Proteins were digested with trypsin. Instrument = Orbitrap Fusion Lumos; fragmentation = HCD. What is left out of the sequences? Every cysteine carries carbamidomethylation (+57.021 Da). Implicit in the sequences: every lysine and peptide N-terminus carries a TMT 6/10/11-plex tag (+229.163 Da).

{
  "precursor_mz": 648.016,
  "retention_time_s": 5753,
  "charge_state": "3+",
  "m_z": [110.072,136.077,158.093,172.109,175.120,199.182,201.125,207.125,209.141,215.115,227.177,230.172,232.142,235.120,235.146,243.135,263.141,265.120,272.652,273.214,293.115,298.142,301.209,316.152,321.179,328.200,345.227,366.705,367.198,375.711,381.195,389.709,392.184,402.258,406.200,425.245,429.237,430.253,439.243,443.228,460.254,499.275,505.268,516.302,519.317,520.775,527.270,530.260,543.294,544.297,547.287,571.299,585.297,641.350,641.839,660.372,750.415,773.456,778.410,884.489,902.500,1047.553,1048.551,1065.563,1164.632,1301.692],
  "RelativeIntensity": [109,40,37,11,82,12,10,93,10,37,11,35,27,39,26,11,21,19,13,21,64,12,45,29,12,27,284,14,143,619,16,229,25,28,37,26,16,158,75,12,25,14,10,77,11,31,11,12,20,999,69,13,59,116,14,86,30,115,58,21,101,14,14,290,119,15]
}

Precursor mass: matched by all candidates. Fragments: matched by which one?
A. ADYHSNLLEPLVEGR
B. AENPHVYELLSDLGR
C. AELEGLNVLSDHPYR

B (AENPHVYELLSDLGR). Matching the b and y ions to the spectrum gives 4 for A, 21 for B and 3 for C.

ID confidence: almost certain
Assignments: 544.297 b3, 1065.563 y9, 345.227 y3, 389.709 b5^2+, 430.253 b2, 1164.632 y10, 641.350 b4, 773.456 y7, 110.072 Imm-H, 902.500 y8, 207.125 internal-PH-CO, 660.372 y6, 175.120 y1, 516.302 a3, 439.243 b6^2+, 547.287 y5, 293.115 internal-YE, 585.297 b8^2+, 778.410 b5, 301.209 b1, 136.077 Imm-Y, 235.120 internal-PH, 406.200 internal-YEL, 215.115 y2-NH3, 158.093 y1-NH3, 230.172 tag ion, 520.775 b7^2+, 750.415 a5, 316.152 internal-LSD, 402.258 a2, 328.200 y3-NH3, 232.142 y2, 235.146 internal-VY-CO, 460.254 y4, 392.184 internal-VYE, 884.489 y8-H2O, 263.141 internal-VY, 273.214 a1, 265.120 internal-YE-CO, 429.237 internal-LLSD, 381.195 b5-NH3^2+, 1301.692 y11, 1048.551 y9-H2O 13C, 641.839 b9^2+, 1047.553 y9-H2O, 530.260 y5-NH3, 298.142 internal-LSD-H2O, 199.182 internal-LL-CO, 443.228 y4-NH3, 243.135 internal-EL, 227.177 internal-LL, 527.270 b3-NH3, 505.268 internal-VYEL, 201.125 internal-LS